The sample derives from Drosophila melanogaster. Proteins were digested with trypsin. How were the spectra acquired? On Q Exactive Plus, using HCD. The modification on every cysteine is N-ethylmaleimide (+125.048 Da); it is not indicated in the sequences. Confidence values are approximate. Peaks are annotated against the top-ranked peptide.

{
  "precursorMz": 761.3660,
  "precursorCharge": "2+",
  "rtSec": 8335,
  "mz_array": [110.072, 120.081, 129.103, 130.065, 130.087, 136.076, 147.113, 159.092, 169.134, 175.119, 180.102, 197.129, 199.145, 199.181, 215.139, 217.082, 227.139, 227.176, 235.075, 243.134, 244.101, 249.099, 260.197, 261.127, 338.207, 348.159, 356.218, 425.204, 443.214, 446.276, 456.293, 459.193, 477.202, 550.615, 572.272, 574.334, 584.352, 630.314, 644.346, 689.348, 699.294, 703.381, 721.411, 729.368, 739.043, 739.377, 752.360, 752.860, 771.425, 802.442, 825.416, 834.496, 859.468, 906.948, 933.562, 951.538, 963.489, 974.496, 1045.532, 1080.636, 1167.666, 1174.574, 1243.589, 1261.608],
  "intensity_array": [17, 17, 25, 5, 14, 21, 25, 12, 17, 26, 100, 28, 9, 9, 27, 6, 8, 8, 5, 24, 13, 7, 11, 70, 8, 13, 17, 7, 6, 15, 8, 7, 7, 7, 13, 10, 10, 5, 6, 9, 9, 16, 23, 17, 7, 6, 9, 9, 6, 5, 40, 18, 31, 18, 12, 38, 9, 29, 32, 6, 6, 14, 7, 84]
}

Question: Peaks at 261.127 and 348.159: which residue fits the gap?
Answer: Observed difference: 87.032. Matching residue: serine (S). Residue mass: 87.032.

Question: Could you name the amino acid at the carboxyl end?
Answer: It is lysine (K).

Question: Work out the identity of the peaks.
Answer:
y1	147.113
y2	260.197
y3	446.276
y4	574.334
y5	703.381
y6	802.442
y7	859.468
y8	974.496
y9	1045.532
y10	1174.574
y11	1261.608
b2	261.127
b3	348.159
b4	477.202
y1-H2O	129.103
y1-NH3	130.087
y11-H2O	1243.589
b2-CH4SO	197.129
b4-H2O	459.193
parent-CH4SO++	729.368
parent-H2O++	752.360
parent-NH3++	752.860
W immonium	159.092

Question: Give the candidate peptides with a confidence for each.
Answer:
1. LM[+15.9949]SEADGVEQWIK [99%]

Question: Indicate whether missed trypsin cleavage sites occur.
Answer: None.

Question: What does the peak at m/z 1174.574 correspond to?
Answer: The ion at m/z 1174.574 is y10, corresponding to the last 10 residues (EADGVEQWIK), charge 1+.

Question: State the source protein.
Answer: Spectrin beta chain (beta-Spec, Q00963), residues 851 to 863.